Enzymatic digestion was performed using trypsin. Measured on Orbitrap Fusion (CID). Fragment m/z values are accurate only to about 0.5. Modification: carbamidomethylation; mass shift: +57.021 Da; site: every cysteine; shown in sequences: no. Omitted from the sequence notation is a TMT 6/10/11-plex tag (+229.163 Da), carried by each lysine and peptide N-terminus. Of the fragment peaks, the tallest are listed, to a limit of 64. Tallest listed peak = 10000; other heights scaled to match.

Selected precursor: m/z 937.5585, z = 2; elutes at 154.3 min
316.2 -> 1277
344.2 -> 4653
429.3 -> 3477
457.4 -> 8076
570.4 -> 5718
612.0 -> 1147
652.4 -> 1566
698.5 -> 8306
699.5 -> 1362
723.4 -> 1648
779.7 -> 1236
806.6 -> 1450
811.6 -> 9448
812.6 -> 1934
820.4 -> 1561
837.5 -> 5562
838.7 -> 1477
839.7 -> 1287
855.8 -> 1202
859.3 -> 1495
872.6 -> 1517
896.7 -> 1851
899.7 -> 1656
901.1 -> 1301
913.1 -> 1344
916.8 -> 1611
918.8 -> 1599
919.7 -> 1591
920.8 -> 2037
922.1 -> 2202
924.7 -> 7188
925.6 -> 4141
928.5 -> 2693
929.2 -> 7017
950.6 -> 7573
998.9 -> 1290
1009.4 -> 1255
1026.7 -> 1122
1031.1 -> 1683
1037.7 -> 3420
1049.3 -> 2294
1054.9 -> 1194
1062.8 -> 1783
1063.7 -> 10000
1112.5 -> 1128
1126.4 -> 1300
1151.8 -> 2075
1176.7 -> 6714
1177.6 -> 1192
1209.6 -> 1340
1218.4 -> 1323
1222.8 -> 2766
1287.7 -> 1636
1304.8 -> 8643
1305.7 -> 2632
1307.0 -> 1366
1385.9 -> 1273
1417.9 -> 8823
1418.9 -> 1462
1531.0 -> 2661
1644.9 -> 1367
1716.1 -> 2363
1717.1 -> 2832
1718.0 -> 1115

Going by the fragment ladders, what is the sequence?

A neutral mass of 1873.102 Da follows from the precursor at m/z 937.5585 with charge 2+.

y ladder (C-terminus first), start = water + proton (19.018):
y ion 652.4: +633.4 = residues not identified by this step
y ion 723.4: +71.0 = A
y ion 837.5: +114.1 = N
y ion 950.6: +113.1 = L/I
y ion 1063.7: +113.1 = L/I
y ion 1176.7: +113.0 = L/I
y ion 1304.8: +128.1 = Q
y ion 1417.9: +113.1 = L/I
y ion 1531.0: +113.1 = L/I
Between the last y ion and the whole peptide (MH+): 343.1 = N with the terminal +229.16

b ladder as read from the N-terminus, with a proton (1.007) as the base:
b1 344.2: +343.2 = N with the terminal +229.16
b2 457.4: +113.2 = L/I
b3 570.4: +113.0 = L/I
b4 698.5: +128.1 = Q
b5 811.6: +113.1 = L/I
b6 924.7: +113.1 = L/I
b7 1037.7: +113.0 = L/I
b8 1151.8: +114.1 = N
b9 1222.8: +71.0 = A
b10 1385.9: +163.1 = Y
Remainder from the last b ion to MH+ minus water: 470.2 = a gap that may be K(+229.16) + L/I (this step gives no order)

So far the sequence reads NLLQLLLNAY{470.2}, with masses in place of the unread parts. L stands for leucine or isoleucine, which have the same mass.

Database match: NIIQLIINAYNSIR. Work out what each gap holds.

NSIR accounts for the 470.2 gap (calc. 470.260).
Its calculated mass is 1873.099 Da, and the precursor gives 1873.102.

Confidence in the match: confident
Peaks accounted for: a1 at 316.2; b1 at 344.2; a2 at 429.3; b2 at 457.4; b3 at 570.4; y5 at 652.4; b4 at 698.5; b4 isotope at 699.5; y6 at 723.4; b5 at 811.6; b5 isotope at 812.6; y7-NH3 at 820.4; y7 at 837.5; a6 at 896.7; b6 at 924.7; b6 isotope at 925.6; precursor-H2O++ at 928.5; y8 at 950.6; b7 at 1037.7; y9 at 1063.7; b8 at 1151.8; y10 at 1176.7; y10 isotope at 1177.6; b9 at 1222.8; y11-NH3 at 1287.7; y11 at 1304.8; y11 isotope at 1305.7; b10 at 1385.9; y12 at 1417.9; y12 isotope at 1418.9; y13 at 1531.0